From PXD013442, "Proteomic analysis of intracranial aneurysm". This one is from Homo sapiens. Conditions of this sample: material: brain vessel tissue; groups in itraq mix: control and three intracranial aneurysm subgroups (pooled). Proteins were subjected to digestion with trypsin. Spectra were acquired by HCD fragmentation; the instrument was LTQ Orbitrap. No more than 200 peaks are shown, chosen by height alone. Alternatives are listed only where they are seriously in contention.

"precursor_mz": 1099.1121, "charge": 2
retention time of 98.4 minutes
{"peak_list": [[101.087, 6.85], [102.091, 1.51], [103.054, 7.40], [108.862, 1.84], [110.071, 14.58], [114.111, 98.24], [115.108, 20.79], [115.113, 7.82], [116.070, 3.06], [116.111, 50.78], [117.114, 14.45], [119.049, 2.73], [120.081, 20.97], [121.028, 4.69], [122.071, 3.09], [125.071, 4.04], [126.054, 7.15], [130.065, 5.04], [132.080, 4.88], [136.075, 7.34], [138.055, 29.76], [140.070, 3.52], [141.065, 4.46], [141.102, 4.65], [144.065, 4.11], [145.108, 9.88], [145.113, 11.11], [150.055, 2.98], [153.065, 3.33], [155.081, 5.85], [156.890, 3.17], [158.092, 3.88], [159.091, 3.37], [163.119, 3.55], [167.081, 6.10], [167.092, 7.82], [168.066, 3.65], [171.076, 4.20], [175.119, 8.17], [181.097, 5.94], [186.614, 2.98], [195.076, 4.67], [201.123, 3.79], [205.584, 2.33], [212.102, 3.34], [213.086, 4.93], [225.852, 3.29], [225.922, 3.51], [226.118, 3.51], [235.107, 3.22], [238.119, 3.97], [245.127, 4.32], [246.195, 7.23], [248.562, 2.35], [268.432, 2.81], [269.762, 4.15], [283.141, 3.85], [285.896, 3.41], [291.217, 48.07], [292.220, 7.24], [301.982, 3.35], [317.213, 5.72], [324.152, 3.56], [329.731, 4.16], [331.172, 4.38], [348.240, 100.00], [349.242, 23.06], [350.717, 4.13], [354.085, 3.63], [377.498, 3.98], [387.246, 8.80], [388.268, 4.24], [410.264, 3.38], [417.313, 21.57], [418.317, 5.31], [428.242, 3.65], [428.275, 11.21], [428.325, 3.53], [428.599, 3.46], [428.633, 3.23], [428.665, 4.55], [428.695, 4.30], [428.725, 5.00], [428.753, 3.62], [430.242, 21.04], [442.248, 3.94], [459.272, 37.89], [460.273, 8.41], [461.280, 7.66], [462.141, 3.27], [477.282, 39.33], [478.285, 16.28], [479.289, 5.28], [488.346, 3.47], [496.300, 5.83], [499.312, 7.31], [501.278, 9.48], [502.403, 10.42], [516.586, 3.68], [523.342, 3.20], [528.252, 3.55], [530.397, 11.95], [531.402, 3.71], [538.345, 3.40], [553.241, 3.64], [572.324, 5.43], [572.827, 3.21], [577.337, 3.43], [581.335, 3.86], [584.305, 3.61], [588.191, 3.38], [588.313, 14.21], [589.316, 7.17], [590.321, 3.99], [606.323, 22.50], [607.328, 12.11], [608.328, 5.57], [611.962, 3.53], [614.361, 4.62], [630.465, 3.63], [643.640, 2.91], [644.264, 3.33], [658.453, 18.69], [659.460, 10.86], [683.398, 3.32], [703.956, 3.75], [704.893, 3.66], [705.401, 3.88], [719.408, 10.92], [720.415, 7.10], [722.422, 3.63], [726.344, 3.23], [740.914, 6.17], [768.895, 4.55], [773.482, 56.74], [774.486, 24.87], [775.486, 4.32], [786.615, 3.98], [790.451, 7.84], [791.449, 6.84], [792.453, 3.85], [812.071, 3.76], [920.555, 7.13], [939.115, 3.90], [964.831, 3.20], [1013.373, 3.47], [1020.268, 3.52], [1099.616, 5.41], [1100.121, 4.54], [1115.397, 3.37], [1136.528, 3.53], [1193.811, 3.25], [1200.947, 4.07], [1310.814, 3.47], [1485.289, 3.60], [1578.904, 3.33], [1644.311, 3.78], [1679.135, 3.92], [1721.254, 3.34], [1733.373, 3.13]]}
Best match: (itraq4)-K(itraq4)LQDFASTVEALEEGK(itraq4) (confidence 99%)
PTMs: an iTRAQ 4-plex tag on the N-terminus, an iTRAQ 4-plex tag on K1 and an iTRAQ 4-plex tag on K16
Theoretical neutral mass: 2196.2003 Da
Precursor mass error: +4.2 ppm
Backbone bonds with an ion: 11 of 15
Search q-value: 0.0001
Protein's organism: Homo sapiens
Neutral mass: 2196.210 Da
Residues the ladder does not order: A6-E10
Marked peaks: tag reporter 114.111; tag reporter 115.108; tag reporter 115.113; tag reporter 116.111; tag reporter 117.114; F immonium 120.081; int(TV) 201.123; y1 291.217; y1+i 292.220; y2 348.240; y2+i 349.242; b1 417.313; b1+i 418.317; y3-H2O 459.272; y3-H2O+i 460.273; y3 477.282; y3+i 478.285; y3+2i 479.289; y8-NH3²⁺ 501.278; a2 502.403; b2 530.397; b2+i 531.402; b8-H2O²⁺ 581.335; y4-H2O 588.313; y4-H2O+i 589.316; y4-H2O+2i 590.321; y4 606.323; y4+i 607.328; y4+2i 608.328; a3 630.465; b3 658.453; b3+i 659.460; y5 719.408; y5+i 720.415; b4 773.482; b4+i 774.486; b4+2i 775.486; y6 790.451; y6+i 791.449; y6+2i 792.453; b5 920.555